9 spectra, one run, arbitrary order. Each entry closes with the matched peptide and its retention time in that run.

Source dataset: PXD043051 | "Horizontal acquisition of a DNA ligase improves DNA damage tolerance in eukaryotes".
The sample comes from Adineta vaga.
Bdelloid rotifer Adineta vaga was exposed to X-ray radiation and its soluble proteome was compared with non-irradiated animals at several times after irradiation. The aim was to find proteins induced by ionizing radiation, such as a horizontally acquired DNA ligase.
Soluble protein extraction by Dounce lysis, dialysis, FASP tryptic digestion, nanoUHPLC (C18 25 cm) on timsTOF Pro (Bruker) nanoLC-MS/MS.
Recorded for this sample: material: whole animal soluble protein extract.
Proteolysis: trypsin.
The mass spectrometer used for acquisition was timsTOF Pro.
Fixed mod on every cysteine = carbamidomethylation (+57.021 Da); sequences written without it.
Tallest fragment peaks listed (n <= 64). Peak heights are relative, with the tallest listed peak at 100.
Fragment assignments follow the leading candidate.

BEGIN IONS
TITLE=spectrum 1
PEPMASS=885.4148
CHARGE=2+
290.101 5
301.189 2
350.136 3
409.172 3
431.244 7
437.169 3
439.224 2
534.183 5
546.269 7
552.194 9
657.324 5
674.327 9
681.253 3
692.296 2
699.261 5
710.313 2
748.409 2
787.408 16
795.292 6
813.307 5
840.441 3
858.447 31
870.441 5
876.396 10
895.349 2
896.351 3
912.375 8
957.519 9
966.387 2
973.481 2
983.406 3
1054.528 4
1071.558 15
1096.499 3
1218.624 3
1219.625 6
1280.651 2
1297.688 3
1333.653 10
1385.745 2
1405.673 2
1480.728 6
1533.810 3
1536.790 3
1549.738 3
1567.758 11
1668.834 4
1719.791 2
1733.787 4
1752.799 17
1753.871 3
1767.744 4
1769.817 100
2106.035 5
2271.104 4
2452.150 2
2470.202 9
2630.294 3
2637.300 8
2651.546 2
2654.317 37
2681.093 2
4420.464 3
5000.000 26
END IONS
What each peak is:
m/z 431.244: y3
m/z 546.269: y4
m/z 674.327: y5
m/z 787.408: y6
m/z 858.447: y7
m/z 957.519: y8
m/z 1071.558: y9
m/z 1218.624: y10
m/z 1333.653: y11
m/z 1480.728: y12
m/z 1567.758: y13
m/z 290.101: b3
m/z 437.169: b4
m/z 552.194: b5
m/z 699.261: b6
m/z 813.307: b7
m/z 912.375: b8
m/z 983.406: b9
m/z 1096.499: b10
m/z 840.441: y7-H2O
m/z 1054.528: y9-NH3
m/z 1549.738: y13-H2O
m/z 534.183: b5-H2O
m/z 681.253: b6-H2O
m/z 795.292: b7-H2O
m/z 895.349: b8-NH3
m/z 966.387: b9-NH3
m/z 409.172: a4
m/z 876.396: precursor-H2O^2+
m/z 1769.817: precursor
m/z 350.136: internal DSF
Candidate: SDSFDFNVALQDHFK
Posterior probability: 99%
RT (min): 67.6

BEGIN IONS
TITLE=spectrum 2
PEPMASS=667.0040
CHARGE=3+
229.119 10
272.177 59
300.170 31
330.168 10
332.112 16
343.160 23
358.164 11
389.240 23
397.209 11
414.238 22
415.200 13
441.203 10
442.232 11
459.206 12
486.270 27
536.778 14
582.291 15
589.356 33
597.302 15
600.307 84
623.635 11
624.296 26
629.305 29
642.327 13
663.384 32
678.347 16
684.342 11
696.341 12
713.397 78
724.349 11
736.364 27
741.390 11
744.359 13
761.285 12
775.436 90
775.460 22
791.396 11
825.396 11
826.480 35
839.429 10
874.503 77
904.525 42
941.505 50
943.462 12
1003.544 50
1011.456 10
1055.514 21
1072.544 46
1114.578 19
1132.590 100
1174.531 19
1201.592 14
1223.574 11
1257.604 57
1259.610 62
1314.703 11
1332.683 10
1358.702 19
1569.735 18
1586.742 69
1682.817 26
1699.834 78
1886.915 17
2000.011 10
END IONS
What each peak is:
m/z 486.270: y4
m/z 600.307: y5
m/z 713.397: y6
m/z 826.480: y7
m/z 941.505: y8
m/z 1072.544: y9
m/z 536.778: y9^2+
m/z 1201.592: y10
m/z 736.364: y13^2+
m/z 1586.742: y14
m/z 1699.834: y15
m/z 943.462: y16^2+
m/z 629.305: y16^3+
m/z 300.170: b2
m/z 642.327: b5
m/z 741.390: b6
m/z 582.291: y5-H2O
m/z 1055.514: y9-NH3
m/z 1569.735: y14-NH3
m/z 1682.817: y15-NH3
m/z 272.177: a2
m/z 229.119: internal ID
m/z 343.160: internal IDN
m/z 415.200: internal WID
m/z 442.232: internal IDNV
Candidate: LWIDNVGEMDIINHTTK
Posterior probability: 99%
RT (min): 73.9

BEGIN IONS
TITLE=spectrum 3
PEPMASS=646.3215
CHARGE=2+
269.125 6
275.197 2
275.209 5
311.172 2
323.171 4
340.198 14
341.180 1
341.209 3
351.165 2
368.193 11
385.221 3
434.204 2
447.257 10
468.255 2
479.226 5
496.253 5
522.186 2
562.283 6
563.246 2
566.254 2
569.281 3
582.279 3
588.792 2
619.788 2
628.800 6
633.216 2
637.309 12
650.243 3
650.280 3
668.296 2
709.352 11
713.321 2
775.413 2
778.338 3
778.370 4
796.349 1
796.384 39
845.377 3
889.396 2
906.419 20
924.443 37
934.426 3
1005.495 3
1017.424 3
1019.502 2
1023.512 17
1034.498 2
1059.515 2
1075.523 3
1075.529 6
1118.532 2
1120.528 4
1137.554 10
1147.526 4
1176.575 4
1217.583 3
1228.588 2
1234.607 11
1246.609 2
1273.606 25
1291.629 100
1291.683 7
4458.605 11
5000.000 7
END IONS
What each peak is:
m/z 275.209: y2
m/z 447.257: y4
m/z 562.283: y5
m/z 709.352: y6
m/z 796.384: y7
m/z 924.443: y8
m/z 1023.512: y9
m/z 1137.554: y10
m/z 569.281: y10^2+
m/z 1234.607: y11
m/z 269.125: b3
m/z 368.193: b4
m/z 496.253: b5
m/z 845.377: b8
m/z 1017.424: b10
m/z 778.370: y7-H2O
m/z 1005.495: y9-H2O
m/z 1120.528: y10-NH3
m/z 1217.583: y11-NH3
m/z 351.165: b4-NH3
m/z 479.226: b5-NH3
m/z 566.254: b6-NH3
m/z 713.321: b7-NH3
m/z 340.198: a4
m/z 468.255: a5
m/z 637.309: precursor-H2O^2+
m/z 1291.629: precursor
m/z 311.172: internal PNV
Candidate: GPNVQSFDGDKK
Posterior probability: 99%
RT (min): 12.7

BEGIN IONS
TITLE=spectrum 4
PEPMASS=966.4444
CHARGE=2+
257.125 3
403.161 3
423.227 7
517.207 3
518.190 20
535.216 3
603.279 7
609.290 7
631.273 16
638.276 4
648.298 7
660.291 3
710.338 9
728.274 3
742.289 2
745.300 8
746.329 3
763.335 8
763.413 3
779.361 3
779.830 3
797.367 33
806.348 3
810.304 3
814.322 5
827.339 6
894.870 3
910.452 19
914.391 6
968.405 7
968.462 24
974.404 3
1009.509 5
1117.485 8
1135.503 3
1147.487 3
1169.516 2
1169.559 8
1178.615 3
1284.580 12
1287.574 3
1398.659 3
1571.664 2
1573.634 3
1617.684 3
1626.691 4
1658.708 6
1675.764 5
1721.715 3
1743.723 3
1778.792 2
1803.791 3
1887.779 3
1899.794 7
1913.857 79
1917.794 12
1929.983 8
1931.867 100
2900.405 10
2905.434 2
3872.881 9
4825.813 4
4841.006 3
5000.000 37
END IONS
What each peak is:
m/z 423.227: y3
m/z 609.290: y5
m/z 710.338: y6
m/z 797.367: y7
m/z 910.452: y8
m/z 1009.509: y9
m/z 1169.559: y10
m/z 1284.580: y11
m/z 1675.764: y14
m/z 1803.791: y15
m/z 257.125: b2
m/z 535.216: b4
m/z 648.298: b5
m/z 763.335: b6
m/z 1135.503: b9
m/z 779.361: y7-H2O
m/z 1658.708: y14-NH3
m/z 403.161: b3-NH3
m/z 517.207: b4-H2O
m/z 518.190: b4-NH3
m/z 631.273: b5-NH3
m/z 1117.485: b9-H2O
m/z 1931.867: precursor
Candidate: QQYDIDCVISTGEFEK
Posterior probability: 99%
RT (min): 67.3

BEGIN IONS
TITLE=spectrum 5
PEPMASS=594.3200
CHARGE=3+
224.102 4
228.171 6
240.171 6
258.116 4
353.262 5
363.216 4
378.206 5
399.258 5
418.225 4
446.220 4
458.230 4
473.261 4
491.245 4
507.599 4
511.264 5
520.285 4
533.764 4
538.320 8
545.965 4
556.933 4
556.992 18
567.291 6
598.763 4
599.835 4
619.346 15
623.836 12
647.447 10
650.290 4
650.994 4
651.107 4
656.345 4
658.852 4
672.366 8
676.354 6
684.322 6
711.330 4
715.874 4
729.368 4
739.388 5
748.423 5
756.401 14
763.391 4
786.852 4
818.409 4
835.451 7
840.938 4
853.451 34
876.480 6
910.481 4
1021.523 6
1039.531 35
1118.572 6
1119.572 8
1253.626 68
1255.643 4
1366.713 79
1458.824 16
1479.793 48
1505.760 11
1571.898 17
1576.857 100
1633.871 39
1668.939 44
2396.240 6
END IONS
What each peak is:
m/z 491.245: y4
m/z 619.346: y5
m/z 756.401: y6
m/z 853.451: y7
m/z 1039.531: y8
m/z 1253.626: y10
m/z 1366.713: y11
m/z 1479.793: y12
m/z 1576.857: y13
m/z 1633.871: y14
m/z 418.225: y7-H2O^2+
m/z 1021.523: y8-H2O
m/z 511.264: y8-H2O^2+
m/z 910.481: b8-H2O
m/z 363.216: internal PHK
m/z 538.320: internal PLIVD
Candidate: FGPLIVDWPHKQESK
Posterior probability: 99%
RT (min): 51.2

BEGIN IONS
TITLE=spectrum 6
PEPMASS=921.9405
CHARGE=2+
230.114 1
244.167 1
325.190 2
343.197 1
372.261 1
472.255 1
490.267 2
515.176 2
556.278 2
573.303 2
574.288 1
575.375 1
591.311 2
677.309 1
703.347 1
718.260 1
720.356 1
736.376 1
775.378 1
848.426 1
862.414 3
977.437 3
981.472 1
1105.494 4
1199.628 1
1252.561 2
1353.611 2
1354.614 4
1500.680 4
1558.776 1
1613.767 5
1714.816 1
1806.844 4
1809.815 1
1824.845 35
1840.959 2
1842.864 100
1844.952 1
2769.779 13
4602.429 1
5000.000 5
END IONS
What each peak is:
m/z 244.167: y2
m/z 372.261: y3
m/z 775.378: y6
m/z 862.414: y7
m/z 977.437: y8
m/z 1105.494: y9
m/z 1252.561: y10
m/z 1353.611: y11
m/z 677.309: y11^2+
m/z 1500.680: y12
m/z 1613.767: y13
m/z 1714.816: y14
m/z 230.114: b2
m/z 343.197: b3
m/z 490.267: b4
m/z 591.311: b5
m/z 981.472: b8
m/z 325.190: b3-H2O
m/z 472.255: b4-H2O
m/z 573.303: b5-H2O
m/z 574.288: b5-NH3
m/z 848.426: b7-H2O
m/z 1842.864: precursor
Candidate: QTLFTFQDSCENKPK
Posterior probability: 99%
RT (min): 39.1

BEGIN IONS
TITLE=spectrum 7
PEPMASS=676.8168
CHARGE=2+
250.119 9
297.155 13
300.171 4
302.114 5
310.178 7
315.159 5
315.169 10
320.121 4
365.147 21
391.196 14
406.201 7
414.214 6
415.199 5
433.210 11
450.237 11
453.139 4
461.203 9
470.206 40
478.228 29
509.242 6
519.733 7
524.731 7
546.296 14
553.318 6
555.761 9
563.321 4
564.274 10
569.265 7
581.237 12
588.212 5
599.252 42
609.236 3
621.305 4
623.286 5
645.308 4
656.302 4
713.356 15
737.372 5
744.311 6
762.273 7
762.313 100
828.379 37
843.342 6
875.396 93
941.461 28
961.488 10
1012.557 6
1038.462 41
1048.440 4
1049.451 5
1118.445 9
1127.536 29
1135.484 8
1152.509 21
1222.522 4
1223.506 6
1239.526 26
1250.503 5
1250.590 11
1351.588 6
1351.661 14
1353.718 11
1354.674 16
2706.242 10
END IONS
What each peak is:
m/z 310.178: y2
m/z 470.206: y3
m/z 599.252: y4
m/z 762.313: y5
m/z 875.396: y6
m/z 1038.462: y7
m/z 519.733: y7^2+
m/z 1152.509: y8
m/z 1239.526: y9
m/z 315.169: b3
m/z 478.228: b4
m/z 581.237: y4-H2O
m/z 744.311: y5-H2O
m/z 1135.484: y8-NH3
m/z 1222.522: y9-NH3
m/z 297.155: b3-H2O
m/z 461.203: b4-NH3
m/z 450.237: a4
m/z 365.147: internal SNY
m/z 391.196: internal NYL
m/z 406.201: internal LYE
m/z 569.265: internal YLYE
Candidate: LSNYLYECYK
Posterior probability: 99%
RT (min): 42.0

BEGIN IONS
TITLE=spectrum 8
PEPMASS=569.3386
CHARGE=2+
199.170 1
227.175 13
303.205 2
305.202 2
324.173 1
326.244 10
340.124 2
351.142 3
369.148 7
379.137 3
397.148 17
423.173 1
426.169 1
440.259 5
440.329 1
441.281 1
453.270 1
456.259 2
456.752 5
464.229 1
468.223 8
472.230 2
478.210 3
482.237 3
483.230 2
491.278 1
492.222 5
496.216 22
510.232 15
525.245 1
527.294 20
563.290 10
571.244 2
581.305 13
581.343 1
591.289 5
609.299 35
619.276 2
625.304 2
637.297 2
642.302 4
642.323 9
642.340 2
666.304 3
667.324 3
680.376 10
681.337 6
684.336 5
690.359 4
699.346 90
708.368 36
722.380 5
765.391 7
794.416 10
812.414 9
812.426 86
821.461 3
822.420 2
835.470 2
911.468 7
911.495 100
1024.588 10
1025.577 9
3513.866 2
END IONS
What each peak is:
m/z 303.205: y3
m/z 440.259: y4
m/z 527.294: y5
m/z 642.323: y6
m/z 699.346: y7
m/z 812.426: y8
m/z 911.495: y9
m/z 456.259: y9^2+
m/z 1024.588: y10
m/z 227.175: b2
m/z 326.244: b3
m/z 835.470: b8
m/z 625.304: y6-NH3
m/z 681.337: y7-H2O
m/z 794.416: y8-H2O
m/z 340.124: internal DSH
m/z 397.148: internal GDSH
Candidate: IIVIGDSHVGK
Posterior probability: 99%
RT (min): 30.2

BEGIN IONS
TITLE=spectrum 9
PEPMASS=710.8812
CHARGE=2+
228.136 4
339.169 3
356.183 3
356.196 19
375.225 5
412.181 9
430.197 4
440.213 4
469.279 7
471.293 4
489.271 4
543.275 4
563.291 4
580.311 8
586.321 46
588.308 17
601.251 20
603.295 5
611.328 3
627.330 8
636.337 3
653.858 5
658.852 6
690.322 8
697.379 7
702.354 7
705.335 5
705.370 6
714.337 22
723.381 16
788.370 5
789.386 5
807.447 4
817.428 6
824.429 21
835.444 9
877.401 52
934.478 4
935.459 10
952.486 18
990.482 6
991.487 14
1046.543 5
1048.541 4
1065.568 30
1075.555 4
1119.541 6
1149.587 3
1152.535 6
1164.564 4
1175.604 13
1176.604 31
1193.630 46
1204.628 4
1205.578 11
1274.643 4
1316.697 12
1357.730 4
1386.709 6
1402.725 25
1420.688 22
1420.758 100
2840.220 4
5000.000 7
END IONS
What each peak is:
m/z 375.225: y3
m/z 489.271: y4
m/z 586.321: y5
m/z 723.381: y6
m/z 824.429: y7
m/z 952.486: y8
m/z 1065.568: y9
m/z 1193.630: y10
m/z 653.858: y11^2+
m/z 228.136: b2
m/z 356.196: b3
m/z 469.279: b4
m/z 835.444: b7
m/z 1046.543: b9
m/z 580.311: b10^2+
m/z 1274.643: b11
m/z 705.370: y6-H2O
m/z 934.478: y8-H2O
m/z 935.459: y8-NH3
m/z 1048.541: y9-NH3
m/z 1176.604: y10-NH3
m/z 588.308: y10-H2O^2+
m/z 339.169: b3-NH3
m/z 817.428: b7-H2O
m/z 807.447: a7
m/z 1420.758: precursor
m/z 440.213: internal PNID
Candidate: NIQLQTHPNIDK
Posterior probability: 99%
RT (min): 26.7